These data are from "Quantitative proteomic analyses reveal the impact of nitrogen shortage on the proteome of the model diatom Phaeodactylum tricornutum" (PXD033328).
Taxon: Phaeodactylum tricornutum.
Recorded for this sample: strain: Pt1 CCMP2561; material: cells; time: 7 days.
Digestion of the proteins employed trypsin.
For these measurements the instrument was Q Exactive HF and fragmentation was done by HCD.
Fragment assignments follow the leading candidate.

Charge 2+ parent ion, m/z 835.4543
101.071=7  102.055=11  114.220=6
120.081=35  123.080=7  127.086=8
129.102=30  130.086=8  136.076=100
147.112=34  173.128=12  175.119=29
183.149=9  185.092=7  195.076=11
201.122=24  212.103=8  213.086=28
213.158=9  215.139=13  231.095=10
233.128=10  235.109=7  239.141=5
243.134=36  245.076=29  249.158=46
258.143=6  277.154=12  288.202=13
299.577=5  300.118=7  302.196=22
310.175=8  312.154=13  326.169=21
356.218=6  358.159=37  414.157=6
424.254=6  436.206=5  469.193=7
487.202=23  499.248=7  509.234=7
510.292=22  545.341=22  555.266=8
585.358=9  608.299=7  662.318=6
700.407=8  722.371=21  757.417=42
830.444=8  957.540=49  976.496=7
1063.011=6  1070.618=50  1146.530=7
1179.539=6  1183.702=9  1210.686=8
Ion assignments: [(147.112, "y1+"), (545.341, "y4+"), (757.417, "y6+"), (957.540, "y8+"), (1070.618, "y9+"), (1183.702, "y10+"), (245.076, "b2+"), (358.159, "b3+"), (487.202, "b4+"), (129.102, "y1-H2O+"), (130.086, "y1-NH3+"), (469.193, "b4-H2O+"), (102.055, "a1+"), (326.169, "IPD internal"), (356.218, "LEI internal")]
Top candidate: EDLEIISIPDELRK
Posterior probability: 99%
Modifications: none
Calculated mass: 1668.8934 Da
Mass error: +0.4 ppm
Explained intensity: 36%
From protein: Uncharacterized protein (PTTT1_LOCUS6797, A0A8J9SZC6)
Position in protein: 62-75
Species: Phaeodactylum tricornutum
Residues the ladder does not order: E1-D2, S7-I8, P9-D10, E11-R13